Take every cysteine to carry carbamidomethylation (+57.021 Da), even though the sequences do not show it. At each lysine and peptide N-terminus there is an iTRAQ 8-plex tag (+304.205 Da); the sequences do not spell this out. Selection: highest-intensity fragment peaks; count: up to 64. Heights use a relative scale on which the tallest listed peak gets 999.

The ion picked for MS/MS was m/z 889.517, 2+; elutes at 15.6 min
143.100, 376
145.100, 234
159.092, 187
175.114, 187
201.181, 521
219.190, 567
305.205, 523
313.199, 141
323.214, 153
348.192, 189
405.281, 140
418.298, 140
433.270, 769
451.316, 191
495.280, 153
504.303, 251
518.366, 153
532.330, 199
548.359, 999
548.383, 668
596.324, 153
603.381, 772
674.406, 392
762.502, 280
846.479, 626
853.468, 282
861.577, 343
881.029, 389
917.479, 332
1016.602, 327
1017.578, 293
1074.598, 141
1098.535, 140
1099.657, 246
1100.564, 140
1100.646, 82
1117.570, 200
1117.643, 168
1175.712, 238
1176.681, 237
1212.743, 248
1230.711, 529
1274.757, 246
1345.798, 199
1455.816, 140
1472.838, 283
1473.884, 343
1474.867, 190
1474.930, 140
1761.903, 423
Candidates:
1) QAVAGDAVTLPK, probability 99%
Monoisotopic mass: 1777.0559 Da
Bonds covered: 9 of 11
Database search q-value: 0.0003
From protein: Mitochondrial uncoupling protein (Ahy_B04g072812, A0A444ZNW3)
Position in protein: 46-57
Fragment assignments: {"a1": 405.28, "b1": 433.27, "y1": 451.32, "b2": 504.30, "b3": 603.38, "b4": 674.41, "y4": 762.50, "b6": 846.48, "y5": 861.58, "prec-NH3^2": 881.03, "y9": 1175.71, "b10": 1230.71, "y10": 1274.76, "y11": 1345.80}

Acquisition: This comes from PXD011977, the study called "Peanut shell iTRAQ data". The sample under study is from Arachis hypogaea. enzyme=trypsin. For these measurements the instrument was TripleTOF 5600.